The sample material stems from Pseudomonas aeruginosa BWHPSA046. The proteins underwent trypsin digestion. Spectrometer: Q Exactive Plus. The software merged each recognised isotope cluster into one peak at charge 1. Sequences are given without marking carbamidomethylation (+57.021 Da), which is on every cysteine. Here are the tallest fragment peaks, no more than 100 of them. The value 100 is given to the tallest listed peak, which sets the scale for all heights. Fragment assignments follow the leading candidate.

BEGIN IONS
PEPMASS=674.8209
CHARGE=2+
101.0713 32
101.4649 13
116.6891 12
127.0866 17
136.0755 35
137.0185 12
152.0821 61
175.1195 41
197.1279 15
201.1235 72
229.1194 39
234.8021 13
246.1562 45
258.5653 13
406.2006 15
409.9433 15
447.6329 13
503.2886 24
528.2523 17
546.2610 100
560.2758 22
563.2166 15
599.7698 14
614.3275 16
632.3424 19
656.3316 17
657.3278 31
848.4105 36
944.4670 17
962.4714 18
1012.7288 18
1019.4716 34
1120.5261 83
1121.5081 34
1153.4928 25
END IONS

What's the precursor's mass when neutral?
The value is 1347.627 Da, the product of (m/z − 1.00728) and 2.

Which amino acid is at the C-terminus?
The residue is arginine (R).

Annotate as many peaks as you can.
immonium Q at 101.0713; y1 at 175.1195; a2 at 201.1235; b2 at 229.1194; y4 at 503.2886; y5-H2O at 614.3275; y5 at 632.3424; y7 at 848.4105; y8 at 962.4714; y9 at 1019.4716; y10 at 1120.5261

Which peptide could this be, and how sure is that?
VETGNTDESLQR
Match confidence: confident, 99%
Also possible: nothing close

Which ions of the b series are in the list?
b2.

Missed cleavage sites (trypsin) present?
Count: 0.

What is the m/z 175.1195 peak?
The ion y1 accounts for m/z 175.1195: the last residue (R), charge 1+.

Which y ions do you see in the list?
y1, y4, y5, y7, y8, y9 and y10.